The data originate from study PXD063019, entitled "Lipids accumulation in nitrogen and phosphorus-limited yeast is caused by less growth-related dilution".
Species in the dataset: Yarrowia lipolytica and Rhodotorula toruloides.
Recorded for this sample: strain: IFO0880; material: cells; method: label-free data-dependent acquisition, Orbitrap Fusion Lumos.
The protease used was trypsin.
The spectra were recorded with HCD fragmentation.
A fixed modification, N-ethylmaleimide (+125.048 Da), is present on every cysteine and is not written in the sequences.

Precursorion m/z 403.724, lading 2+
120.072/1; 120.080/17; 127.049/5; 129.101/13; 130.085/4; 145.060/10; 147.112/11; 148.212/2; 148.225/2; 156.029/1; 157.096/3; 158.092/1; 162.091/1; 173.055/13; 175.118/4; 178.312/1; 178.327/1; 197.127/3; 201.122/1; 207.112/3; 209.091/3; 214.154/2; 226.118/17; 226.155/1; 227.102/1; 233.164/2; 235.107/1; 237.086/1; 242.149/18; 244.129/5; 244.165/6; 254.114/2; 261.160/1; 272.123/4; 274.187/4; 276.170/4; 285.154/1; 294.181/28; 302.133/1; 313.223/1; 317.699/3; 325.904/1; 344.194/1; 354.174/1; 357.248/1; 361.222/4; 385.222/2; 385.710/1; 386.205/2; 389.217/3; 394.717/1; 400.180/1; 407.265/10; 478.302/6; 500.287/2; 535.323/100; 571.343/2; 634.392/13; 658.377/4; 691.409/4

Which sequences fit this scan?
#1 DGVGALFK 0.99

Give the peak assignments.
immonium F at 120.080 | y1-H2O at 129.101 | y1-NH3 at 130.085 | a2 at 145.060 | y1 at 147.112 | int GV at 157.096 | b2 at 173.055 | int LF-CO at 233.164 | int GAL at 242.149 | a3 at 244.129 | b3-H2O at 254.114 | int LF at 261.160 | b3 at 272.123 | y2-H2O at 276.170 | int GVGA at 285.154 | y2 at 294.181 | y6++ at 317.699 | int GALF at 389.217 | precursor-H2O++ at 394.717 | b5 at 400.180 | y3 at 407.265 | y4 at 478.302 | y5 at 535.323 | y6 at 634.392 | y7 at 691.409

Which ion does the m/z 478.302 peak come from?
Assignment for m/z 478.302: y4, i.e. the last 4 residues (ALFK), charge 1+.

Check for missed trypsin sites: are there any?
Zero missed sites.